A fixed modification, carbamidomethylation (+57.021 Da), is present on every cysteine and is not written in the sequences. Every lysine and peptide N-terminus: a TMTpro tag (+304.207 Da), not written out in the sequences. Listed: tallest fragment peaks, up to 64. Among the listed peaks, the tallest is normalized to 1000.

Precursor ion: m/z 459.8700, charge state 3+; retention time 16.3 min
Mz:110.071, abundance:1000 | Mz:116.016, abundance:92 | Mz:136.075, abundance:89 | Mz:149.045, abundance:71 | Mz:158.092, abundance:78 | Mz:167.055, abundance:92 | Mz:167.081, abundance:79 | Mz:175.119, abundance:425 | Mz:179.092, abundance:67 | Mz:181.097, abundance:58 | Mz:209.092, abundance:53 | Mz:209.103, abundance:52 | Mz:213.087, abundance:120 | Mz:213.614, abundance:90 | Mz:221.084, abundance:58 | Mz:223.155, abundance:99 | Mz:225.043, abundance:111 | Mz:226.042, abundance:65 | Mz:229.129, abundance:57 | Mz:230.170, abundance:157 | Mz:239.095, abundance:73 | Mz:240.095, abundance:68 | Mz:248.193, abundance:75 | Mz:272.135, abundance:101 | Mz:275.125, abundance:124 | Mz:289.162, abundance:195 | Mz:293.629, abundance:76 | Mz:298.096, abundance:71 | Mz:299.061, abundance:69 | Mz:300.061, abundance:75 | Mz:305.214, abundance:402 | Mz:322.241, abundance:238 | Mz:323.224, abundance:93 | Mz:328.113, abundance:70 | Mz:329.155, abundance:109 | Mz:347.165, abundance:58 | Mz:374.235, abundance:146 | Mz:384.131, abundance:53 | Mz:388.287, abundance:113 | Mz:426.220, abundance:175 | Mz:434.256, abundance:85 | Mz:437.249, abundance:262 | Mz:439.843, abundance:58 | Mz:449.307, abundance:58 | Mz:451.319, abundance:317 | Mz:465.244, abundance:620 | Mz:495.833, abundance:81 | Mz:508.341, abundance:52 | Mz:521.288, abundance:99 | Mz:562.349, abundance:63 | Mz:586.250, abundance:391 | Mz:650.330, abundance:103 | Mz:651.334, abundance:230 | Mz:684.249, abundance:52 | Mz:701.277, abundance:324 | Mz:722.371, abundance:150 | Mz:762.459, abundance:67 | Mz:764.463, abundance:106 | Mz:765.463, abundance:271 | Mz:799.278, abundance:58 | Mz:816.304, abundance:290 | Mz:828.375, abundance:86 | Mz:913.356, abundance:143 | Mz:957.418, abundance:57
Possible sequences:
#1 CPN(deam)DCHNR, 0.99
PTMs: deamidation on N3
Elemental formula: C47[13C]7H85N17[15N]2O19S2
Calculated mass: 1376.5886 Da
Mass error: -0.3 ppm
From protein: Tenascin (Tnc, Q80YX1)
Organism: Mus musculus
Observed mass: 1376.588 Da
Order not fixed by the main ion series: none
Fragment assignments: y1 at 175.12 | y2 at 289.16 | y3 at 426.22 | y3++ at 213.61 | y4 at 586.25 | y4++ at 293.63 | y5 at 701.28 | y6 at 816.30 | y7 at 913.36 | b1 at 465.24 | y1-NH3 at 158.09 | y2-NH3 at 272.14 | y5-NH3 at 684.25 | y6-NH3 at 799.28 | a1 at 437.25 | PN(deam) internal at 213.09 | CH internal at 298.10 | PN(deam)D internal at 328.11 | immonium H at 110.07 | tag ion at 305.21

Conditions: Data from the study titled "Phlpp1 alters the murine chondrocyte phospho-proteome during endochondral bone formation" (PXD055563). Taxon: Mus musculus. Sample details: material: chondrocytes; extract: total protein (unenriched); fraction: 09. Protein cleavage by trypsin. Recorded on Orbitrap Fusion Lumos.